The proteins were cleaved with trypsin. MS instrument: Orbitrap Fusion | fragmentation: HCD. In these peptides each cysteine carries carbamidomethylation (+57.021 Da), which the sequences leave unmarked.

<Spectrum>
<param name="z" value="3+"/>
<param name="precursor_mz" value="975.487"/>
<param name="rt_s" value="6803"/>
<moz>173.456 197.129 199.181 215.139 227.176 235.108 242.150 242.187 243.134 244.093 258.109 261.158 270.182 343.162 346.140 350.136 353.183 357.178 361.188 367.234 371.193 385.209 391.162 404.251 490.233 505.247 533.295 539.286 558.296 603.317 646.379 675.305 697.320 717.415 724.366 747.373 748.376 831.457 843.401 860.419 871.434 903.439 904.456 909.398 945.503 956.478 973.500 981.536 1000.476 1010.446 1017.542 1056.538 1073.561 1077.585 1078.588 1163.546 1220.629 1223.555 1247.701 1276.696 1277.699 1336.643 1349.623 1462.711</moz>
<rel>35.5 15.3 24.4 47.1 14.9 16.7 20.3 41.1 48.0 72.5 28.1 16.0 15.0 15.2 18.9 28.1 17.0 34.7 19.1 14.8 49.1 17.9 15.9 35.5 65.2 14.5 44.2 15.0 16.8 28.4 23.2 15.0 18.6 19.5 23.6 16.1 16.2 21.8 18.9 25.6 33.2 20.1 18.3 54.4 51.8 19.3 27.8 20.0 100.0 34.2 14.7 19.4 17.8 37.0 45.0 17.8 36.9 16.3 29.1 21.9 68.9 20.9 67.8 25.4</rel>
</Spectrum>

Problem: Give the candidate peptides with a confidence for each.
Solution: IVHTSADFEYADLIEFQNNAIESGLK - secure, 99%

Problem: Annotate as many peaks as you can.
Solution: 242.187: y2-H2O; 350.136: int YAD; 404.251: y4; 533.295: y5; 646.379: y6; 675.305: b12²⁺; 717.415: y7; 724.366: b7; 831.457: y8; 871.434: b8; 945.503: y9; 1000.476: b9; 1056.538: y10-NH3; 1073.561: y10; 1163.546: b10; 1220.629: y11

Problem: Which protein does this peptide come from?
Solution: Precorrin-8X methylmutase (cbiC, D5RA12), residues 40 to 65.

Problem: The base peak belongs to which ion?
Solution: The peak at m/z 1000.476 comes from b9, that is, the first 9 residues (IVHTSADFE), charge 1+.